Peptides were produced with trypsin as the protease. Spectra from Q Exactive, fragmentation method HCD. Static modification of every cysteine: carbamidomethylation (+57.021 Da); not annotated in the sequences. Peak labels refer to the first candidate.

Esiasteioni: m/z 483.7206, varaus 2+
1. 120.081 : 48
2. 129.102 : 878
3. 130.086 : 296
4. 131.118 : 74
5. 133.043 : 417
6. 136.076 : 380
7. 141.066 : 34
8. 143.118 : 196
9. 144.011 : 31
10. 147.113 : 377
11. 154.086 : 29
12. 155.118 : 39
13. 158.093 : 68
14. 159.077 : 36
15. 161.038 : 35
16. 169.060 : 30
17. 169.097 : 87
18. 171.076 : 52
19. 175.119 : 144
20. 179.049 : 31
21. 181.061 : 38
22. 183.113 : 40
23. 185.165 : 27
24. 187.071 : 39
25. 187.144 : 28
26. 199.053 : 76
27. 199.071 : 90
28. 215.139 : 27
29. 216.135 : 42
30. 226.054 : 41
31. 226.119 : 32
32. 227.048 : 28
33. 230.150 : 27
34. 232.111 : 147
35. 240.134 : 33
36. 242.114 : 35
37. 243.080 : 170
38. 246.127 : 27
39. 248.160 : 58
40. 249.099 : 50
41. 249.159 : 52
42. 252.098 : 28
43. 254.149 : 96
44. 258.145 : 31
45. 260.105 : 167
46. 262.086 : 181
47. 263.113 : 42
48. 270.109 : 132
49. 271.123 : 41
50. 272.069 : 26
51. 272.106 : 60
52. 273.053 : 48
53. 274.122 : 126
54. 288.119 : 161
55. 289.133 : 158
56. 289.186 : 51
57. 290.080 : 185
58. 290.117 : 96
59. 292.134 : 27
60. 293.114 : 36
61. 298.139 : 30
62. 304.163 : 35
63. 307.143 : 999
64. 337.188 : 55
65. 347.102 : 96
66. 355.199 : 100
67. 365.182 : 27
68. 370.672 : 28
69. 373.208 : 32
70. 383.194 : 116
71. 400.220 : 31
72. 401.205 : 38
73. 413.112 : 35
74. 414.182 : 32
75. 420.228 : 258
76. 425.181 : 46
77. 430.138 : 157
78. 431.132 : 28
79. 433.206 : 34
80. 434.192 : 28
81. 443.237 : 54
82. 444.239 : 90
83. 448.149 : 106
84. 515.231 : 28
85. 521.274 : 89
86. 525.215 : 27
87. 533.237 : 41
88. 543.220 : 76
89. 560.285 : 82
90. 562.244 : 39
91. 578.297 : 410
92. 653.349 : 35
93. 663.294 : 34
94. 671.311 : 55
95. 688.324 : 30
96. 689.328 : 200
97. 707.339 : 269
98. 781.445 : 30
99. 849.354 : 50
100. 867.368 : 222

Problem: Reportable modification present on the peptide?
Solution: No reportable modification.

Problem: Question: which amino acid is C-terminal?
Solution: The residue is lysine (K).

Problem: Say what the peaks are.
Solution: 147.113 y1 +K, 307.143 y2 +C, 420.228 y3 +L, 521.274 y4 +T, 578.297 y5 +G, 707.339 y6 +E, 867.368 y7 +C, 434.192 y7^2+, 260.105 b2 +VC, 129.102 y1-18, 130.086 y1-17, 289.133 y2-18, 290.117 y2-17, 560.285 y5-18, 689.328 y6-18, 849.354 y7-18, 425.181 y7-18^2+, 232.111 a2, 270.109 internal EGT-18, 288.119 internal EGT, 347.102 internal CEG, 401.205 internal EGTL, 448.149 internal CEGT, 133.043 imm C(cam)

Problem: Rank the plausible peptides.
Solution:
- VCEGTLCK	good, 90%

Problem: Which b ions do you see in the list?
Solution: b2.

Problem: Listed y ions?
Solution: y1, y2, y3, y4, y5, y6 and y7.